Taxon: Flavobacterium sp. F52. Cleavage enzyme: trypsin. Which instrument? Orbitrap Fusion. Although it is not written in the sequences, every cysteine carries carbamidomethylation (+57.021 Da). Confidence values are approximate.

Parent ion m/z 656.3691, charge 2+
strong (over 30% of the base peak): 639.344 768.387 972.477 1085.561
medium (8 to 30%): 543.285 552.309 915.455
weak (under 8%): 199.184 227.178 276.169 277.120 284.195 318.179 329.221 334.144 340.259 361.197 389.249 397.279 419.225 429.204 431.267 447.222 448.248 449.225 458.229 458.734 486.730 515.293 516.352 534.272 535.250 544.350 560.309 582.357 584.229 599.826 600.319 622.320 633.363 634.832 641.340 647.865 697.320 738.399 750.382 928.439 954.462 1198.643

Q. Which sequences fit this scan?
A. IILGFESYLTR (99%)

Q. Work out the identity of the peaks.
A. {"227.178": "b2", "276.169": "y2", "277.120": "internal FE", "284.195": "internal ILG", "318.179": "internal LGF", "340.259": "b3", "389.249": "y3", "397.279": "b4", "431.267": "internal ILGF", "447.222": "internal LGFE", "449.225": "y7-H2O++", "458.229": "y7++", "516.352": "a5", "543.285": "y9++", "544.350": "b5", "552.309": "y4", "599.826": "y10++", "622.320": "y5-NH3", "639.344": "y5", "750.382": "y6-H2O", "768.387": "y6", "915.455": "y7", "954.462": "y8-H2O", "972.477": "y8", "1085.561": "y9", "1198.643": "y10"}